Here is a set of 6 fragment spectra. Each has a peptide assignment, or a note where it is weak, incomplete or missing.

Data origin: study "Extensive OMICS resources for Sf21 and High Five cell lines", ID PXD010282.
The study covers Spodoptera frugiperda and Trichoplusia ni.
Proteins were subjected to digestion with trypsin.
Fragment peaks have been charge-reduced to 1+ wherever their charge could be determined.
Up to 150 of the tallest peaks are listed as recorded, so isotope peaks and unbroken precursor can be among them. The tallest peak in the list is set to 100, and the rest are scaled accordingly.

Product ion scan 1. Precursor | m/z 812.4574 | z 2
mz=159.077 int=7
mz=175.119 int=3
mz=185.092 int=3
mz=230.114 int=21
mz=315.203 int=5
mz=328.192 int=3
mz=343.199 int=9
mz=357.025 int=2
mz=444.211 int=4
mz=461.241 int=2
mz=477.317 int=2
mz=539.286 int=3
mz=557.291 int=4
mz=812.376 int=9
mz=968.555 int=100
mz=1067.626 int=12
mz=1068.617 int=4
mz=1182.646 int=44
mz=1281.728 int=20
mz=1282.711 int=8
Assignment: TGAIVDVPVGEQLLGR - 0.90
Modifications: none; Bonds covered: 7 of 15; Neutral mass: 1622.900 Da
Peak assignments: 968.555 is y9, 1182.646 is y11, 230.114 is b3, 1281.728 is y12, 1067.626 is y10, 343.199 is b4, 159.077 is b2, 315.203 is a4, 557.291 is b6, 328.192 is y3-NH3, 539.286 is b6-H2O, 175.119 is y1

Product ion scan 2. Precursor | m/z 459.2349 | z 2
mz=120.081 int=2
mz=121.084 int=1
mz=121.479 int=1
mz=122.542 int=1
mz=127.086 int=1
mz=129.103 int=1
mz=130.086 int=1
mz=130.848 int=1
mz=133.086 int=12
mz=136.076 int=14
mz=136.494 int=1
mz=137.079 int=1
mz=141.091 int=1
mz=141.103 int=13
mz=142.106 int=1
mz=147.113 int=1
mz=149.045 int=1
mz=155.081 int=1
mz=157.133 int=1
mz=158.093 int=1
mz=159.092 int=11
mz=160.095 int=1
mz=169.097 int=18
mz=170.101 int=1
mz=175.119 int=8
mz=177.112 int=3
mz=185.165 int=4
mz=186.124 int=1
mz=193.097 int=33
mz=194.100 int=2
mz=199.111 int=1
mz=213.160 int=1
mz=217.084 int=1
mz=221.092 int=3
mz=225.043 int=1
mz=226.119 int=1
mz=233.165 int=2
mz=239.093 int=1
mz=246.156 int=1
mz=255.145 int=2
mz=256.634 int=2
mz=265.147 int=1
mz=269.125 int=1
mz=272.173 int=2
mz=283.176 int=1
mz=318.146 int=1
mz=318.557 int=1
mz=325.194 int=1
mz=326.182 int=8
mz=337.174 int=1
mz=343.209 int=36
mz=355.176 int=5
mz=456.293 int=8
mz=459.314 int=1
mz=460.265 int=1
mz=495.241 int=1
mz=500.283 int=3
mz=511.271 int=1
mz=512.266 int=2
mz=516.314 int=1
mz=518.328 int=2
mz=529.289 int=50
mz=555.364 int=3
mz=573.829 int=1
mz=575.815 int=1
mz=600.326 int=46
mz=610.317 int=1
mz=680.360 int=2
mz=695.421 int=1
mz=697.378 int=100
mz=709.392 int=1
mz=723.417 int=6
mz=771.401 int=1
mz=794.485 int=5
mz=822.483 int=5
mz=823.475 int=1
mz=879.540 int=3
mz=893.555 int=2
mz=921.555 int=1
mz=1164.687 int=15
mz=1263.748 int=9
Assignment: GYPAWPAR - 0.98
Modifications: none; Bonds covered: 6 of 7; Neutral mass: 916.455 Da
Peak assignments: 697.378 is y6, 529.289 is y4, 600.326 is y5, 343.209 is y3, 193.097 is a2, 169.097 is int PA, 136.076 is immonium Y, 141.103 is int PA-CO, 159.092 is immonium W, 175.119 is y1, 326.182 is y3-NH3, 355.176 is int PAW, 221.092 is b2, 194.100 is a2 M+1, 512.266 is y4-NH3, 256.634 is y4-NH3^2, 265.147 is y4^2, 318.146 is b3, 137.079 is immonium Y M+1, 246.156 is y2, 158.093 is y1-NH3, 160.095 is immonium W M+1, 142.106 is int PA-CO M+1, 170.101 is int PA M+1

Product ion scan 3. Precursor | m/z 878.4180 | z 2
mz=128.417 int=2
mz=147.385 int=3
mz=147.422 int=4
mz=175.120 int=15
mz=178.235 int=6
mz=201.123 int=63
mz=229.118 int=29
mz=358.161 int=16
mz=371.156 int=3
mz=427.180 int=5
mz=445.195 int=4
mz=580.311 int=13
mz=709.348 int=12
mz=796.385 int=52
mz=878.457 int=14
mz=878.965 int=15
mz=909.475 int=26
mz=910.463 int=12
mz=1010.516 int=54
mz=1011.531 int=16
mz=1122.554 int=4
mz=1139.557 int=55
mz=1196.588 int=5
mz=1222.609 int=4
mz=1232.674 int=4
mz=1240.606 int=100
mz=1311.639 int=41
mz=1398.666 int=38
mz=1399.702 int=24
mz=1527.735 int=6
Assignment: DLESATETLSEYLER - 0.99
Modifications: none; Bonds covered: 11 of 14; Neutral mass: 1754.821 Da
Peak assignments: 1240.606 is y10, 201.123 is a2, 1139.557 is y9, 1010.516 is y8, 796.385 is y6, 1311.639 is y11, 1398.666 is y12, 229.118 is b2, 909.475 is y7, 358.161 is b3, 175.120 is y1, 580.311 is y4, 709.348 is y5, 1527.735 is y13, 427.180 is b4-H2O, 445.195 is b4, 1222.609 is y10-H2O, 1122.554 is y9-NH3

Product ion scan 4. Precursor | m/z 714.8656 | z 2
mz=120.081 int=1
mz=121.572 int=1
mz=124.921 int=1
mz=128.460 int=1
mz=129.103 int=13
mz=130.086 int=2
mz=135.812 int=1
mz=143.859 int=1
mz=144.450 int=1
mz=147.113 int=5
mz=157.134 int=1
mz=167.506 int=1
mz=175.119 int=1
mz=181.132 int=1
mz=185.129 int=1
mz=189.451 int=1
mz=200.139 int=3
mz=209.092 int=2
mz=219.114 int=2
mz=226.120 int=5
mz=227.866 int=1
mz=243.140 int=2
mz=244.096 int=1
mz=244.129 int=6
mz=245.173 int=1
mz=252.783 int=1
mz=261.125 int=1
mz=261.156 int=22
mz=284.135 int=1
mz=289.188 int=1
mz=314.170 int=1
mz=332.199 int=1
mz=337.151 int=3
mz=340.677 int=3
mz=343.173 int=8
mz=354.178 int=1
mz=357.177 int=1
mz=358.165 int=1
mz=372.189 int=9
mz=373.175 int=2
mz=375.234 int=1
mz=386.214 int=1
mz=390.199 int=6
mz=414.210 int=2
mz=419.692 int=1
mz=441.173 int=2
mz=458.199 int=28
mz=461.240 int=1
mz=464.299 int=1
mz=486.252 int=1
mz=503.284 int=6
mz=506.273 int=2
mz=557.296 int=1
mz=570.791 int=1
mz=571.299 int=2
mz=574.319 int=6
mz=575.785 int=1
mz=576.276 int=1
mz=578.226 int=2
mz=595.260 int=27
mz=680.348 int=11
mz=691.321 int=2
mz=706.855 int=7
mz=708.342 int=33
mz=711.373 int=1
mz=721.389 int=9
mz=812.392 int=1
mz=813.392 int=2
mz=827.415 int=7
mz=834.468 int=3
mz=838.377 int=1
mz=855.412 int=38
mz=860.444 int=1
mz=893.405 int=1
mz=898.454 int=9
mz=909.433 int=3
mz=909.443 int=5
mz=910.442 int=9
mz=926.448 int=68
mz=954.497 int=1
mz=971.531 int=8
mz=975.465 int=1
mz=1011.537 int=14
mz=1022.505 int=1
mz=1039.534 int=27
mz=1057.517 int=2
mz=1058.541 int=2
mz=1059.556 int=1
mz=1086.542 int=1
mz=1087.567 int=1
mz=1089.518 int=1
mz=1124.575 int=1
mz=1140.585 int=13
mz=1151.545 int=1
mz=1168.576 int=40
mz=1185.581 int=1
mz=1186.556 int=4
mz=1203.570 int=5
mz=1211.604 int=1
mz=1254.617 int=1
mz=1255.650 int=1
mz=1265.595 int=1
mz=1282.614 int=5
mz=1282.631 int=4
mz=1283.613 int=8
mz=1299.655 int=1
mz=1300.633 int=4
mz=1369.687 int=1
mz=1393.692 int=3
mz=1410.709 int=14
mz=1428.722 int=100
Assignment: RADDHIFALENK - 0.99
Modifications: none; Bonds covered: 9 of 11; Protein match: Probable prefoldin subunit 6 (LOC113505957, A0A7E5WVT9); Residues: 89-100; Neutral mass: 1427.717 Da
Peak assignments: 1428.722 is p, 926.448 is b8, 1168.576 is b10, 855.412 is b7, 708.342 is b6, 458.199 is b4, 1039.534 is b9, 595.260 is b5, 261.156 is y2, 1011.537 is a9, 129.103 is y1-H2O, 1140.585 is a10, 680.348 is a6, 898.454 is a8, 721.389 is y6, 372.189 is y3-H2O, 1283.613 is b11 M+1, 971.531 is y8, 343.173 is b3, 827.415 is a7, 503.284 is y4, 244.129 is y2-NH3, 574.319 is y5, 390.199 is y3, 1282.614 is b11, 147.113 is y1, 834.468 is y7, 130.086 is y1-NH3, 441.173 is b4-NH3, 373.175 is y3-NH3, 219.114 is int FA, 691.321 is b6-NH3, 578.226 is b5-NH3, 332.199 is int IFA, 1151.545 is b10-NH3, 838.377 is b7-NH3, 185.129 is int AL, 120.081 is immonium F, 1022.505 is b9-NH3, 357.177 is int LEN, 461.240 is int FALE, 575.785 is b10-H2O^2, 1265.595 is b11-NH3, 576.276 is b10-NH3^2, 954.497 is y8-NH3, 1254.617 is y11-H2O, 419.692 is b7-NH3^2, 486.252 is y4-NH3, 557.296 is y5-NH3, 314.170 is int ALE, 157.134 is int AL-CO

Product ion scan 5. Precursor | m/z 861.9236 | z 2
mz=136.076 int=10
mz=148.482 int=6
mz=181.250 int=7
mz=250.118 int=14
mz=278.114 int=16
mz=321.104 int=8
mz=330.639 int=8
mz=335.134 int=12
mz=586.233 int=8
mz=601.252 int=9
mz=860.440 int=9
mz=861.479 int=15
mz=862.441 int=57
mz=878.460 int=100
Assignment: NYGYAYIPGSFETLK - 0.60
Neutral mass: 1721.833 Da
Peak assignments: 878.460 is y8, 278.114 is b2, 250.118 is a2, 335.134 is b3, 136.076 is immonium Y

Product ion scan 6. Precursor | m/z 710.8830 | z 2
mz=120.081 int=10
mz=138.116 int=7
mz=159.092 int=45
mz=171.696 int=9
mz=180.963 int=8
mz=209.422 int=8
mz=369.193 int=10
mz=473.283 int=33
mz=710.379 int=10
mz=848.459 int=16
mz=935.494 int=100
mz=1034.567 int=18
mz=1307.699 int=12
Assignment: ISWVSFLDGLQR - 0.90
Modifications: none; Bonds covered: 5 of 11; Neutral mass: 1419.751 Da
Peak assignments: 935.494 is y8, 159.092 is immonium W, 473.283 is y4, 1034.567 is y9, 848.459 is y7, 1307.699 is y11, 369.193 is b3-H2O, 120.081 is immonium F